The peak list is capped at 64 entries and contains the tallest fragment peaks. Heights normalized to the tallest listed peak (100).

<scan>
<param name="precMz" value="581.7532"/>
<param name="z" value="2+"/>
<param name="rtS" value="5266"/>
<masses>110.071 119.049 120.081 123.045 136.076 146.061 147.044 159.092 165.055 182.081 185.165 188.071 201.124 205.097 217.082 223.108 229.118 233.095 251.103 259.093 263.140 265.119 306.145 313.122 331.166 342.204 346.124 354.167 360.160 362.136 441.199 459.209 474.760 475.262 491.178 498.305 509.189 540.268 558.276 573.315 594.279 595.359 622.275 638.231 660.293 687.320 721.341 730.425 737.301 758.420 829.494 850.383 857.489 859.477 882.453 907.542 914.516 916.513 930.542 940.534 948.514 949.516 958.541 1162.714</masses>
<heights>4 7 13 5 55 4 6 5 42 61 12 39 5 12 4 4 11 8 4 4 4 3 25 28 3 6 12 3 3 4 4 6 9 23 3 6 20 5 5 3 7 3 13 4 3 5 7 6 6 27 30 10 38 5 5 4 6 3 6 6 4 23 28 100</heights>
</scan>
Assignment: YSEEIVEMY
Chance of being right: 0.99
Other possibilities: none found
Elemental formula: C52H75N9O19S; Calculated monoisotopic mass: 1161.4900 Da; Intensity explained: 30%; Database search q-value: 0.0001; Protein: Myosin-9 (MYH9, P35579); Species: Homo sapiens; Order taken from the database: Y1-S2
Annotation:
Y immonium 136.076
y1 182.081
a2 223.108
b2-H2O 233.095
b2 251.103
y2 313.122
internal-EIV 342.204
internal-SEE 346.124
internal-VEM 360.160
b3-H2O 362.136
internal-SEEI 459.209
b4-H2O 491.178
b4 509.189
a5 594.279
b5 622.275
b6 721.341
b7 850.383

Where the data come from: Sample species: Homo sapiens. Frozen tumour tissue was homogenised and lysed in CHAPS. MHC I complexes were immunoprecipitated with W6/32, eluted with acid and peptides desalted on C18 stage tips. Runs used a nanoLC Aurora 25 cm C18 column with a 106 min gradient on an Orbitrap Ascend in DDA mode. Recorded for this sample: material: primary tumor tissue (colon); clinical group: colorectal adenocarcinoma; extract: HLA class I peptides (W6/32 immunoprecipitation). Keep in mind that nobody digested this sample with a protease before measuring it. Instrument for these spectra: Orbitrap Ascend.